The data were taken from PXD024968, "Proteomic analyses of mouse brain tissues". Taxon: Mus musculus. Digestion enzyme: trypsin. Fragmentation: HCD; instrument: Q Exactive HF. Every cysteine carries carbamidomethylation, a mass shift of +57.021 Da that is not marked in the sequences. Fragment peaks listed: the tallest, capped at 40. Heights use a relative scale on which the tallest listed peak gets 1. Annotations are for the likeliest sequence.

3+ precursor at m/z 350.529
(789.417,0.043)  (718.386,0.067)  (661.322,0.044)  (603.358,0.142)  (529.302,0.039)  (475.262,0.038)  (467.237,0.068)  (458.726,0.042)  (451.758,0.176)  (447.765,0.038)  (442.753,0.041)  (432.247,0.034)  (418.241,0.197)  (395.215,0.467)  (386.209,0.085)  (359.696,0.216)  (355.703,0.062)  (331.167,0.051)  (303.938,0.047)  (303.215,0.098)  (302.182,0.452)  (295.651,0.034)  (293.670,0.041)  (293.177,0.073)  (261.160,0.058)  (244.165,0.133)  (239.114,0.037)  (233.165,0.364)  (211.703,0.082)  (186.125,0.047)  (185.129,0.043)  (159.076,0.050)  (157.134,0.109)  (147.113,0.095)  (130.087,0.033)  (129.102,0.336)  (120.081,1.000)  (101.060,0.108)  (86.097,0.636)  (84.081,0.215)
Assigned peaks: 147.113 (y1 +K), 303.215 (y2 +R), 418.241 (y3 +D), 603.358 (y5 +GK), 302.182 (y5 2+), 718.386 (y6 +D), 359.696 (y6 2+), 789.417 (y7 +A), 395.215 (y7 2+), 451.758 (y8 2+ +I), 261.160 (b2 +FI), 129.102 (y1-H2O), 130.087 (y1-NH3), 293.177 (y5-H2O 2+), 293.670 (y5-NH3 2+), 386.209 (y7-H2O 2+), 442.753 (y8-H2O 2+), 233.165 (a2), 157.134 (int(IA-CO)), 185.129 (int(IA)), 186.125 (int(GK)), 84.081 (imm. K-NH3), 86.097 (imm. L/I), 120.081 (imm. F)
Suggested sequence: FIADGKDRK [0.99]
Mods: none; Chemical formula: C46H76N14O14; Backbone bonds with an ion: 7 of 8; Protein match: Titin (Ttn, A2ASS6); Protein's organism: Mus musculus; Order taken from the database: G5-K6